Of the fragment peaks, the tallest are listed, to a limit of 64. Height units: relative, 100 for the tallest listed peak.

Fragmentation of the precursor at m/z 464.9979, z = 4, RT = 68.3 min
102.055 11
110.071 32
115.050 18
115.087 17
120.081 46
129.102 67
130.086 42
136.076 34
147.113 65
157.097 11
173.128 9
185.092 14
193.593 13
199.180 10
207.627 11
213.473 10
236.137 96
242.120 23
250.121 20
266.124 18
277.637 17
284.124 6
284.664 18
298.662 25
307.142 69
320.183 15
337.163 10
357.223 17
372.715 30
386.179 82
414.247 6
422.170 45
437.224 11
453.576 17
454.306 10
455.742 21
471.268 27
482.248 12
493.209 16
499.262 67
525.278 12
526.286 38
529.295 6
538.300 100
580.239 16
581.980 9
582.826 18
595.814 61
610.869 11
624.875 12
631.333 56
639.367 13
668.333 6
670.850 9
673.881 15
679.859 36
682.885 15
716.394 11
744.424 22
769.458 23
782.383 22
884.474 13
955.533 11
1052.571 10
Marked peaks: 115.050 is b2, 129.102 is y1-18, 130.086 is y1-17, 147.113 is y1, 193.593 is b4(2+), 250.121 is y2, 284.124 is int. PAD, 298.662 is b6(2+), 307.142 is y3, 386.179 is b4, 422.170 is y4, 453.576 is y13(3+), 471.268 is a5, 493.209 is y5, 499.262 is b5, 526.286 is b10(2+), 529.295 is y10-18(2+), 538.300 is y10(2+), 580.239 is y6, 582.826 is b11(2+), 595.814 is y11(2+), 631.333 is y12(2+), 639.367 is b12(2+), 670.850 is y13-18(2+), 673.881 is b13-18(2+), 679.859 is y13(2+), 682.885 is b13(2+), 782.383 is b8
Rank 1: GGDRIPADLRIISAN(deam)GCK, very strong, 99%
Mods: deamidation on N15 | Chemical formula: C77H133N25O26S | Error: +2.7 ppm | Bonds covered: 14 of 17 | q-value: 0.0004 | Protein match: Sodium/potassium-transporting ATPase subunit alpha-1 (Atp1a1, Q8VDN2) | Position in protein: 195-212 | Taxon: Mus musculus | Precursor neutral mass: 1855.962 Da | Order not shown by the fragments: D3-R4, L9-R10

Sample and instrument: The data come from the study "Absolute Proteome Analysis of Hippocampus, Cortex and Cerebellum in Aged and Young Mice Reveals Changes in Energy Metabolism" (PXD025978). The sample was taken from Mus musculus. Experimental condition: strain: C57BL/10J; extract: SDS lysate, MED FASP LysC and trypsin digest. Digestion protease: trypsin. Fragmentation was carried out by HCD, with Q Exactive HF as the instrument.